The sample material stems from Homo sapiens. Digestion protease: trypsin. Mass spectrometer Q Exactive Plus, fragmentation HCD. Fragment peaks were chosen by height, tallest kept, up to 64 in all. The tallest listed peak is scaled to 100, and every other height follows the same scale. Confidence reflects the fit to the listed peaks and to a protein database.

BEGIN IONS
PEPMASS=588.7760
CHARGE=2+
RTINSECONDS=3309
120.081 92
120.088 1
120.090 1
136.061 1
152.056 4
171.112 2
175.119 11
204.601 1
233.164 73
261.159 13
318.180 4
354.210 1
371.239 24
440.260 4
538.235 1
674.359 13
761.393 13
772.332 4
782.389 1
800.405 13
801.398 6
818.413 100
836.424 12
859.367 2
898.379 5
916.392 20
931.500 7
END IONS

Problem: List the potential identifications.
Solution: {"FLGSSFS[Phospho]PVR": "confident, 98%"}

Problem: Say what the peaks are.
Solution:
175.12  y1
371.24  y3
538.24  y4
772.33  y6
859.37  y7
916.39  y8
261.16  b2
318.18  b3
354.21  y3-NH3
440.26  y4-H3PO4
674.36  y6-H3PO4
761.39  y7-H3PO4
818.41  y8-H3PO4
898.38  y8-H2O
931.50  y9-H3PO4
233.16  a2
171.11  internal LG
120.08  F immonium